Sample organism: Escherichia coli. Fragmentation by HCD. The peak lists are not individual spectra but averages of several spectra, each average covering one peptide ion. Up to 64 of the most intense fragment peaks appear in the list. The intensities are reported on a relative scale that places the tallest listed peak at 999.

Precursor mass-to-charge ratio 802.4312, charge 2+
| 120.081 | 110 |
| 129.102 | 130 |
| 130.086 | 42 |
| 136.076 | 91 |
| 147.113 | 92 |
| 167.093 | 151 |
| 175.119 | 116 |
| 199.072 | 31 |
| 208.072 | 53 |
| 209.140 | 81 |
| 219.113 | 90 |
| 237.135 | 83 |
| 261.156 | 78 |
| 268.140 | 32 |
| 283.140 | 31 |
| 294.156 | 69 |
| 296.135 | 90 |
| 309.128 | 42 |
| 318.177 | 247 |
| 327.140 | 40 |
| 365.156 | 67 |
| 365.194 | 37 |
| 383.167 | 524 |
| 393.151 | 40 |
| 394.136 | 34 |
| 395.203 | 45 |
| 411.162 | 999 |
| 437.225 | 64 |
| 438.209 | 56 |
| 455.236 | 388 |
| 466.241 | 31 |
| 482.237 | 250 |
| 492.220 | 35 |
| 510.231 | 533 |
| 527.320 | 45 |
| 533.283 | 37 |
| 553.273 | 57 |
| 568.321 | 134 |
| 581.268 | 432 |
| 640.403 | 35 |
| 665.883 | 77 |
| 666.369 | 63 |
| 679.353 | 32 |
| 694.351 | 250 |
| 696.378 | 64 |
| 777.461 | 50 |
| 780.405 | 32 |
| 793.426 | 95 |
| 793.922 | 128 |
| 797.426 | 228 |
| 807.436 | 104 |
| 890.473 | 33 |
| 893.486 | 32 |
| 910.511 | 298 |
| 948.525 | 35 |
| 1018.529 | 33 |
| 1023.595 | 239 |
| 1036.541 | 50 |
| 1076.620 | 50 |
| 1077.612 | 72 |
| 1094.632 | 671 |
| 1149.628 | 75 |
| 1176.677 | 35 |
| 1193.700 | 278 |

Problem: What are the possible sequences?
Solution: {"DTGHVAIITQLHGNK": 0.99}

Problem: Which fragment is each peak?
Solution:
  411.162 b4
  1094.632 y10
  510.231 b5
  383.167 a4
  581.268 b6
  455.236 y4
  910.511 y8
  1193.700 y11
  482.237 a5
  694.351 b7
  318.177 y3
  1023.595 y9
  797.426 y7
  568.321 y5
  129.102 y1-H2O
  793.922 prec-NH3²⁺
  807.436 b8
  793.426 prec-H2O²⁺
  147.113 y1
  296.135 int(TGH)
  237.135 int(HV)
  209.140 int(HV-CO)
  261.156 y2
  665.883 y12²⁺
  1149.628 b11
  1077.612 y10-NH3
  294.156 int(GHV)
  696.378 y6
  437.225 y4-H2O
  553.273 a6
  438.209 y4-NH3
  1036.541 b10
  1076.620 y10-H2O
  395.203 int(TGHV)
  309.128 int(HGN)
  130.086 y1-NH3
  393.151 b4-H2O
  365.194 int(GHVA)
  1176.677 y11-NH3
  492.220 b5-H2O
  890.473 b9-H2O
  1018.529 b10-H2O
  679.353 y6-NH3
  893.486 y8-NH3
  780.405 y7-NH3
  199.072 b2-H2O

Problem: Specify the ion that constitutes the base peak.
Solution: What appears at m/z 411.162 is b4, namely the first 4 residues (DTGH), charge 1+.

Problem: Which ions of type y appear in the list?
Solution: y1, y2, y3, y4, y5, y6, y7, y8, y9, y10, y11 and y12.

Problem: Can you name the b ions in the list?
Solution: b4, b5, b6, b7, b8, b10 and b11.